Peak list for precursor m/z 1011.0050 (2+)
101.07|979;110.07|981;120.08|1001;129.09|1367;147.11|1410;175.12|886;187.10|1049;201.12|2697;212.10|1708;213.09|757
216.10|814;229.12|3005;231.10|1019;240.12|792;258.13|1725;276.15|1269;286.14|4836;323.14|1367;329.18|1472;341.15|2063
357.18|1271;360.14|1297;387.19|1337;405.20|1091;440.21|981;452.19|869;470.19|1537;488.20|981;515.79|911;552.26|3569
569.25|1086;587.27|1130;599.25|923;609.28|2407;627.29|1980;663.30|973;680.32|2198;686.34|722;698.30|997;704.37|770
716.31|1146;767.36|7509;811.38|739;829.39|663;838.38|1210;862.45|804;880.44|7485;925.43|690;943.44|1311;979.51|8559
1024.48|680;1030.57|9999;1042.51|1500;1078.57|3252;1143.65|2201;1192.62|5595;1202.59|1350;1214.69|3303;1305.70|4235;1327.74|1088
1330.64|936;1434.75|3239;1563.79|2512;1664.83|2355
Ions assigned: 276.15 is y2, 405.20 is y3, 552.26 is y4, 680.32 is y5, 767.36 is y6, 880.44 is y7, 979.51 is y8, 1078.57 is y9, 1192.62 is y10, 1305.70 is y11, 1434.75 is y12, 1563.79 is y13, 1664.83 is y14, 229.12 is b2, 286.14 is b3, 357.18 is b4, 587.27 is b6, 716.31 is b7, 829.39 is b8, 943.44 is b9, 1042.51 is b10, 387.19 is y3-H2O, 663.30 is y5-NH3, 440.21 is b5-H2O, 569.25 is b6-H2O, 698.30 is b7-H2O, 811.38 is b8-H2O, 925.43 is b9-H2O, 1024.48 is b10-H2O, 201.12 is a2, 329.18 is a4, 216.10 is int. SQ, 231.10 is int. TE, 360.14 is int. TEE, 101.07 is imm. Q, 120.08 is imm. F
Candidate sequences:
  VEGATEELNVVLSQFEEK (0.99)
Molecular formula: C88H141N21O33
Precursor error: -2.3 ppm
Explained intensity: 65%
Bonds covered: 15 of 17
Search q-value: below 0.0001
Protein match: glutathione transferase (GSTT1L, A0A8V1ACT1)
Position in protein: 133-150
Taxon: Gallus gallus
Measured neutral mass: 2019.995 Da
Order not fixed by the main ion series: V1-E2, E17-K18

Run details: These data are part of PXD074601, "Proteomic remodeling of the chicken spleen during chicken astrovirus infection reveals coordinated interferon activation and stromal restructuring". Origin (species): Gallus gallus. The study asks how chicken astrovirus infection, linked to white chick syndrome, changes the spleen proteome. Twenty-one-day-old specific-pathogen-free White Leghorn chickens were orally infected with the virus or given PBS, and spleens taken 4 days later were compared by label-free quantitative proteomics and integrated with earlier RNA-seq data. Proteins were proteolysed with trypsin. Data were collected on Q Exactive.